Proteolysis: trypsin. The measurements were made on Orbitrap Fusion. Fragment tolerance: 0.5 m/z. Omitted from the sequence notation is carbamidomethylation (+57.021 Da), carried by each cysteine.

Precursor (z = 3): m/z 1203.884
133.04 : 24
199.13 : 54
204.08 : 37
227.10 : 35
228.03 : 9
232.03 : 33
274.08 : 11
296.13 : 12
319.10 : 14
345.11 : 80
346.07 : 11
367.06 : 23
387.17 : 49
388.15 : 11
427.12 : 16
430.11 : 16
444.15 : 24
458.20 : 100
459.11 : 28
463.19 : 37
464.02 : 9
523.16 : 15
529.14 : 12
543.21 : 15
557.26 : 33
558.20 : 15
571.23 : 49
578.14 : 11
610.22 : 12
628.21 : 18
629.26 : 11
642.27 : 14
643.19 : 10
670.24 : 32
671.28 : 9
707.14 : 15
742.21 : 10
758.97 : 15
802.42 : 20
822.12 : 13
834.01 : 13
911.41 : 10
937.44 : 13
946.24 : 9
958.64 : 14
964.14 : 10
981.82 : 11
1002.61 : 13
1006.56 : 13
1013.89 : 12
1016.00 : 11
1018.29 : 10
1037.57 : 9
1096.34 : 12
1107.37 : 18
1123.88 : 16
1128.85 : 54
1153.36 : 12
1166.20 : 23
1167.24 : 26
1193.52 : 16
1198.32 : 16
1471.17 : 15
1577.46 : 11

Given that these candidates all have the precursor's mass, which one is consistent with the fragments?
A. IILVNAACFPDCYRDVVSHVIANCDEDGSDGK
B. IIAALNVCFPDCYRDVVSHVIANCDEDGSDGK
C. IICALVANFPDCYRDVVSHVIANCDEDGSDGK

Choice C (IICALVANFPDCYRDVVSHVIANCDEDGSDGK).

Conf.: near certain, 99%
Assignments: a2 (199.13); y2 (204.08); b2 (227.10); y5^2 (232.03); y3 (319.10); b3 (387.17); b4 (458.20); b4 iso1 (459.11); y5 (463.19); y5 iso1 (464.02); b5 (571.23); y6 (578.14); b6 (670.24); b6 iso1 (671.28); y7 (707.14); y14^2 (758.97); y15^2 (802.42); y8 (822.12); b9 (1002.61); y27^3 (1013.89); y10 (1096.34); y30^3 (1128.85); y11 (1167.24)